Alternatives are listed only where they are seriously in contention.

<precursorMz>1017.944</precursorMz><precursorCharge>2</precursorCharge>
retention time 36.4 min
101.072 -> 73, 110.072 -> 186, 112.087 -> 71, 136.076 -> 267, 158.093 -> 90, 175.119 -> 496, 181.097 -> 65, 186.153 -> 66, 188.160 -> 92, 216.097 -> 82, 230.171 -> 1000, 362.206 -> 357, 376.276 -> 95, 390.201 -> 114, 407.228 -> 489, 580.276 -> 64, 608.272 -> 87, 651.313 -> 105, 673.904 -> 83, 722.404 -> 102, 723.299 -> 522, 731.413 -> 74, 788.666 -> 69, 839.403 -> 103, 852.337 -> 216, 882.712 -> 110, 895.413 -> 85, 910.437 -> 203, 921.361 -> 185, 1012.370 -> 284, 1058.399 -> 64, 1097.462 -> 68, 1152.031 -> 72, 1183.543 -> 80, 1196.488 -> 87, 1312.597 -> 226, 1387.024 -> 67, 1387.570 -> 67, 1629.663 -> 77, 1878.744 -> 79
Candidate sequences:
* (+229.16)-C(+57.02)W(+31.99)DEC(+57.02)IASSQYQAR: fairly confident, 90%
Chemical formula: C81[13C]4H128N23[15N]O30S2
Calculated monoisotopic mass: 2033.8774 Da
Species: Mus musculus
Measured neutral mass: 2033.873 Da
Fragment matches: immonium Q = 101.072 | immonium R-NH3 = 112.087 | immonium Y = 136.076 | y1-NH3 = 158.093 | y1 = 175.119 | SQ internal = 216.097 | intact tag = 230.171 | a1 = 362.206 | b1 = 390.201 | a2 = 580.276 | b2 = 608.272 | b3 = 723.299 | y7 = 839.403 | b4 = 852.337 | y8 = 910.437 | b5 = 1012.370 | y10 = 1183.543 | b7 = 1196.488 | y11 = 1312.597

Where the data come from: The biological source of the sample is Mus musculus. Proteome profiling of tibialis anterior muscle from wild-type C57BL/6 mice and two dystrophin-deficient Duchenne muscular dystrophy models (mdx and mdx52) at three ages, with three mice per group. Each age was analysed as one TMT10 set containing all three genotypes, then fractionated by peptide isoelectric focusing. Conditions of this sample: strain: C57BL/6 background; material: tibialis anterior muscle; health: mixed: healthy and Duchenne muscular dystrophy models; multiplexed genotypes: wild type, mdx, mdx52 (3 mice each); fraction: IEF fraction 36. Digest: trypsin. Spectra from Q Exactive, fragmentation method HCD.